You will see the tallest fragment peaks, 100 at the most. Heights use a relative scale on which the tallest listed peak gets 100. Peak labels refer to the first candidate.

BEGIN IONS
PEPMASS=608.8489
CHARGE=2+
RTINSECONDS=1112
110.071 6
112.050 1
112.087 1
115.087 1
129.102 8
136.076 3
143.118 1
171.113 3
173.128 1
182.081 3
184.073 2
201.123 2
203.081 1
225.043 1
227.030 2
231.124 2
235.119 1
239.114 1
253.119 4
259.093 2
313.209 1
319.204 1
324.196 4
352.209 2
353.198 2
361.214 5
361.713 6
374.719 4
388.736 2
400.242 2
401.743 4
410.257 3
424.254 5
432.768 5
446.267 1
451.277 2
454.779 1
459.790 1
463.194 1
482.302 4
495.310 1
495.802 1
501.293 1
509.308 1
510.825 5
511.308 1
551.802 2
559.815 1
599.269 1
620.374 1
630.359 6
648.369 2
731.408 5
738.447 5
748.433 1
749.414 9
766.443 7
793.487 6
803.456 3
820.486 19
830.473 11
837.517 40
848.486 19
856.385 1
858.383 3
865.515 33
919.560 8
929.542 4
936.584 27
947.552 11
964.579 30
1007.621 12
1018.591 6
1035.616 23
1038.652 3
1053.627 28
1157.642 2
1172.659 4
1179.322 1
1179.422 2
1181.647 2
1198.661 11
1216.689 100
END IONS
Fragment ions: y1 = 182.081, y2 = 253.119, b2 = 313.209, b3 = 400.242, b6 = 766.443, b7 = 865.515, b8 = 964.579, b9 = 1035.616, b4-NH3 = 511.308, b5-NH3 = 648.369, b5-H2O++ = 324.196, b6-H2O = 748.433, b6-NH3 = 749.414, b6-H2O++ = 374.719, b7-NH3 = 848.486, b7-H2O++ = 424.254, b8-NH3 = 947.552, b9-NH3 = 1018.591, b9-H2O++ = 509.308, a6 = 738.447, a7 = 837.517, a8 = 936.584, a9 = 1007.621, precursor = 1216.689, imm(H) = 110.071, imm(R-NH3) = 112.087, imm(Y) = 136.076
Best candidate: RRSKHTVVAY
Certainty: 99%
Runners-up: n/a
Modifications: none | Elemental formula: C53H89N19O14 | Monoisotopic mass: 1215.6836 Da | Explained intensity: 64% | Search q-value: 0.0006 | From protein: Leucine-zipper-like transcriptional regulator 1 (LZTR1, Q8N653) | Taxon: Homo sapiens | Neutral mass: 1215.683 Da | Order not fixed by the main ion series: K4-T6

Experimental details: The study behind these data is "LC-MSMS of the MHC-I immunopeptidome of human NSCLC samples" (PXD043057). Taxon: Homo sapiens. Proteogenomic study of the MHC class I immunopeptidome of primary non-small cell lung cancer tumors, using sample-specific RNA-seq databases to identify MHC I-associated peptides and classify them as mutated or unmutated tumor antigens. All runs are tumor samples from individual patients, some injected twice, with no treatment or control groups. Conditions of this sample: material: lung tumor tissue; clinical group: non-small cell lung carcinoma; extract: MHC class I immunoprecipitation (W6/32), eluted peptides. No protease was added before measurement. Run on orbitrap.